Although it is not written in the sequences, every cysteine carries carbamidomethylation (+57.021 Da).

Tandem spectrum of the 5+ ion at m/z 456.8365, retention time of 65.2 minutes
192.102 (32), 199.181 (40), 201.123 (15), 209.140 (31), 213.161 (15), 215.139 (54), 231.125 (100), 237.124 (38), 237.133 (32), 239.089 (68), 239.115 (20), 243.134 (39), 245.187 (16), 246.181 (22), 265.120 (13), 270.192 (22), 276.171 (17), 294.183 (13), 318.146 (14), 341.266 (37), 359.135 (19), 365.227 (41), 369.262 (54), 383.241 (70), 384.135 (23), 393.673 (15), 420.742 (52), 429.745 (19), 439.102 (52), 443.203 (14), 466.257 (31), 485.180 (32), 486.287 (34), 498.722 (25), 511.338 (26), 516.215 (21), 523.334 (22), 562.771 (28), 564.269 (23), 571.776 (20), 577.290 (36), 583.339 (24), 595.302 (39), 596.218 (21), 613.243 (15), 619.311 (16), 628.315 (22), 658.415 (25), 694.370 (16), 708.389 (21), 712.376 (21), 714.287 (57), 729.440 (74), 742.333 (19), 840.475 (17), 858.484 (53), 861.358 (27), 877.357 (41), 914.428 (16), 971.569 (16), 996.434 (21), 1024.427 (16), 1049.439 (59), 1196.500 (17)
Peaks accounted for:
y2	246.18
y3	383.24
y4	511.34
y6	729.44
y6^2	365.23
y7	858.48
y7^2	429.75
y8	971.57
y8^2	486.29
b9	1049.44
b10	1196.50
y7-18	840.48
y7-18^2	420.74
b3-18	318.15
b7-17^2	393.67
b9-18^2	516.22
int(HMD)	384.14
int(THMD)	485.18
Peptide: ATYTQTHMDFIIEAFKHVK
Confidence in the match: confident
Chemical formula: C105H158N26O29S
Theoretical neutral mass: 2279.1409 Da
Explained intensity: 31%
Bond coverage: 8 of 18
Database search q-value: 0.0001
Measured neutral mass: 2279.146 Da

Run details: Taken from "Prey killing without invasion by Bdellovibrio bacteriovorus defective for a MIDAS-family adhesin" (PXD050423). Proteomics of empty E. coli prey bdelloplasts left after predation by a Bdellovibrio bacteriovorus mutant lacking the MIDAS adhesin gene bd0875. The aim was to show that predator proteins secreted during failed invasion remain in the dead prey. A single enriched sample was analysed. Sample conditions: organism: Escherichia coli prey with Bdellovibrio bacteriovorus predator; strain: B. bacteriovorus HD100 Δbd0875 on E. coli S17-1; material: empty bdelloplasts enriched by Percoll gradient; genotype: predator deletion of bd0875 (MIDAS adhesin). Protease: trypsin. Spectra from Q Exactive, fragmentation method HCD.